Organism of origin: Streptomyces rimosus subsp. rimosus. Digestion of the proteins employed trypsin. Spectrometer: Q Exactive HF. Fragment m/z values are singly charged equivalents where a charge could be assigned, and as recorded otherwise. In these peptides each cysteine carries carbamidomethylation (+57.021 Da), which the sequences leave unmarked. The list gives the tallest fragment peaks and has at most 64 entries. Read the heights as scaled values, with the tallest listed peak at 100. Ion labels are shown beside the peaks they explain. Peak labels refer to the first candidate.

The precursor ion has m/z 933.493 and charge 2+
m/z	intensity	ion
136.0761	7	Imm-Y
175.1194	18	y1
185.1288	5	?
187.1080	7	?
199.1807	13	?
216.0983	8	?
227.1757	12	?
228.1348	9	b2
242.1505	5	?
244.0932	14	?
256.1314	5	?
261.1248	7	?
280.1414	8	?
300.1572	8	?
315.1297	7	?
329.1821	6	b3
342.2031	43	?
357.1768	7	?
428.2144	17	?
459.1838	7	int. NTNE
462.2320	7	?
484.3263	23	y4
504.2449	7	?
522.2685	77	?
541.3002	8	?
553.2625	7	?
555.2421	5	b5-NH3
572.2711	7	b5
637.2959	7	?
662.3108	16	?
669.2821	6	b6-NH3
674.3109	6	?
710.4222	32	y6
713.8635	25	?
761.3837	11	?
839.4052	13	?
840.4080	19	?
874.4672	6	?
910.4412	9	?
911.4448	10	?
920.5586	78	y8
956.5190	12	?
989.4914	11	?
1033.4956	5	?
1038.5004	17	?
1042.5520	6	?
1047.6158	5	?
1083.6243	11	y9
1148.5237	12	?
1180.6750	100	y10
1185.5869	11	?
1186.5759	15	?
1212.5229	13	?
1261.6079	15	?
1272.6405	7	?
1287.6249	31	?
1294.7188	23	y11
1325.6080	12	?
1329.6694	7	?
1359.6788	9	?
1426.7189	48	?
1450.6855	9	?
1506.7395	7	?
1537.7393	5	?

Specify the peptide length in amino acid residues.
Residues: 16.

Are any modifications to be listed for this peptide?
The answer is no.

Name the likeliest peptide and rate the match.
LNTNENPYPLPEPLVR [99%]